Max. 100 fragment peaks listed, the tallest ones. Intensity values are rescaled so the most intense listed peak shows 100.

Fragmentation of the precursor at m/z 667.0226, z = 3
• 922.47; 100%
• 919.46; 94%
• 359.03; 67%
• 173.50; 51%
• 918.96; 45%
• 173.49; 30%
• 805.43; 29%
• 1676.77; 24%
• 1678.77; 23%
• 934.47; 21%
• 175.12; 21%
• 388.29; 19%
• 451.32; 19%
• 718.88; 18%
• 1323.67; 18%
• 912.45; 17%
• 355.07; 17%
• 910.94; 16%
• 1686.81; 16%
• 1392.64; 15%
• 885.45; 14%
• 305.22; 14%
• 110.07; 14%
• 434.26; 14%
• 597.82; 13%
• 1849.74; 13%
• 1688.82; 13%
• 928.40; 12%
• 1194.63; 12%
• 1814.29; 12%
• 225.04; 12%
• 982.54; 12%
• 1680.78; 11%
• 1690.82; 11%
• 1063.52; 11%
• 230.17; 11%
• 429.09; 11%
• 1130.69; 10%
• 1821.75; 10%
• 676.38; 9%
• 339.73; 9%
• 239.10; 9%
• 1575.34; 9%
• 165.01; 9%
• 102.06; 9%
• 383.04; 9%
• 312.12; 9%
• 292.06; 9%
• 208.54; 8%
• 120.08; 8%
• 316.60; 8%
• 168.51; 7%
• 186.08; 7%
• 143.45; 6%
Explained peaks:
- 175.12: y1
- 339.73: y3++
- 1194.63: y7
- 597.82: y7++
- 1323.67: y8
- 718.88: y9++
- 434.26: b1
- 676.38: b3
- 805.43: b4
- 934.47: b5
- 1063.52: b6
- 1392.64: b9
- 102.06: imm(E)
- 305.22: tag ion
Interpretation: [TMTpro]-EQ[Deamidated]LEEEEEAK[TMTpro]R
Match probability: 0.99
PTMs: a TMTpro tag on the N-terminus, deamidation on Q2 and a TMTpro tag on K10
Molecular formula: C72[13C]14H141N17[15N]4O32
Mass error: +2.9 ppm
Bond coverage: 9 of 10
Protein's organism: Mus musculus
Order taken from the database: none

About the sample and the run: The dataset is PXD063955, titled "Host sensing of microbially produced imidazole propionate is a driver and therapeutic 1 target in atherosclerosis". Organism(s): Mus musculus. The peptides result from digestion with trypsin. The peptide ions were fragmented by HCD; the mass spectrometer was Orbitrap Fusion.